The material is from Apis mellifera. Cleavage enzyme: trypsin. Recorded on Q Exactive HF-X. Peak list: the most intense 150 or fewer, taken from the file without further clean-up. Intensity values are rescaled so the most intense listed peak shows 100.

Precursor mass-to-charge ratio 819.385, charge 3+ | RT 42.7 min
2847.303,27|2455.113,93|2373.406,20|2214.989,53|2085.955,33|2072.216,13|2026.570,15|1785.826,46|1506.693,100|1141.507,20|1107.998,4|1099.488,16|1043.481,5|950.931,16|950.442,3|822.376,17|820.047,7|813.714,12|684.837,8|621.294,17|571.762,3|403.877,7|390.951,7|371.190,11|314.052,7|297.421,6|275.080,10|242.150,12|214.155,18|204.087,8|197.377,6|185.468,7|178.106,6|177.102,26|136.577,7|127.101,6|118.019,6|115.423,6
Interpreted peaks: 214.155 -> a2 | 242.150 -> b2 | 371.190 -> b3 | 813.714 -> precursor-NH3^3 | 822.376 -> y15^2 | 950.442 -> b8 | 1043.481 -> y19^2 | 1099.488 -> y20-NH3^2 | 1107.998 -> y20^2 | 1141.507 -> b21^2 | 1506.693 -> y14 | 1785.826 -> y17 | 2085.955 -> y19 | 2214.989 -> y20
Candidate sequences: {"(+57.02)-ALEWNAAHPEEDDGGQPRPPGR": "35%"}